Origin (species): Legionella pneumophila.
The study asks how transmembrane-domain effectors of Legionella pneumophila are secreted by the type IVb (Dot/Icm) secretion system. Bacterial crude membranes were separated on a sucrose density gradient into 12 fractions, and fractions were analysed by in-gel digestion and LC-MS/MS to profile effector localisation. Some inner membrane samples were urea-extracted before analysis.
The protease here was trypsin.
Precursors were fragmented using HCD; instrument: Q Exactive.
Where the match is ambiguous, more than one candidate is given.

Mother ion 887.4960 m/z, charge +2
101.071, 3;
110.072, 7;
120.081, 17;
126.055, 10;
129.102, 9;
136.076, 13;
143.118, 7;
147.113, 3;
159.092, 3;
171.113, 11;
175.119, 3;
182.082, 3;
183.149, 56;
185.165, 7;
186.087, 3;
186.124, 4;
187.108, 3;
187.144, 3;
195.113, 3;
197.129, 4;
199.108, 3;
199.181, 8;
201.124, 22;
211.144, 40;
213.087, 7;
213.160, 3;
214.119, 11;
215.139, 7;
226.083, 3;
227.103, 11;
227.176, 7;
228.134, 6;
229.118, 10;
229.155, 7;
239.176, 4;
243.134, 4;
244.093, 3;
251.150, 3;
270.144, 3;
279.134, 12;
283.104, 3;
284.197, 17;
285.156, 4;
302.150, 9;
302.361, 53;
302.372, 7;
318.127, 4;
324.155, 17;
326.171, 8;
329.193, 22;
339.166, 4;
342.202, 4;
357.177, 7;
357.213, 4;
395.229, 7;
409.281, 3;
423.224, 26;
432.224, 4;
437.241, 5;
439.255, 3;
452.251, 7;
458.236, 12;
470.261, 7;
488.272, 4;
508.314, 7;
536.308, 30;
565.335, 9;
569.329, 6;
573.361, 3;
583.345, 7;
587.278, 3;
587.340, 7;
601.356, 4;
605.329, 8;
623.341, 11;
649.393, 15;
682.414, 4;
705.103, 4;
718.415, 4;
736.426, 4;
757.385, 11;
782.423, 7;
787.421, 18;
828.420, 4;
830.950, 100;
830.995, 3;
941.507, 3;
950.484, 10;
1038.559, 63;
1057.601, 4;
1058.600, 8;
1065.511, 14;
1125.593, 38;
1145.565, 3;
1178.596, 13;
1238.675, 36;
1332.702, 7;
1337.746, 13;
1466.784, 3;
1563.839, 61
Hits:
#1 IPPEVLSPLAGIEEPGR (confidence 99%)
Mods: none; Elemental formula: C80H132N20O25; Calculated mass: 1772.9672 Da; Protein: Lon protease (lon, A0A128JGR0); Organism: Legionella pneumophila; Residues the ladder does not order: G11-I12, P15-G16
Fragment ions: 143.118 [GI-CO internal] | 171.113 [GI internal] | 175.119 [y1] | 183.149 [a2] | 185.165 [VL-CO internal] | 195.113 [PP internal] | 199.108 [PE-CO internal] | 201.124 [LS internal] | 211.144 [b2] | 213.160 [VL internal] | 215.139 [IE-CO internal] | 227.103 [PE internal] | 229.118 [EV internal] | 243.134 [IE internal] | 324.155 [PPE internal] | 326.171 [PEV internal] | 329.193 [y3] | 342.202 [EVL internal] | 423.224 [PPEV internal] | 437.241 [b4] | 439.255 [PEVL internal] | 458.236 [y4] | 508.314 [a5] | 536.308 [b5] | 587.278 [y5] | 623.341 [PPEVLS internal] | 649.393 [b6] | 718.415 [b7-H2O] | 736.426 [b7] | 757.385 [y7] | 782.423 [y15 2+] | 828.420 [y8] | 830.950 [y16 2+] | 941.507 [y9] | 1038.559 [y10] | 1125.593 [y11] | 1238.675 [y12] | 1337.746 [y13] | 1466.784 [y14] | 1563.839 [y15]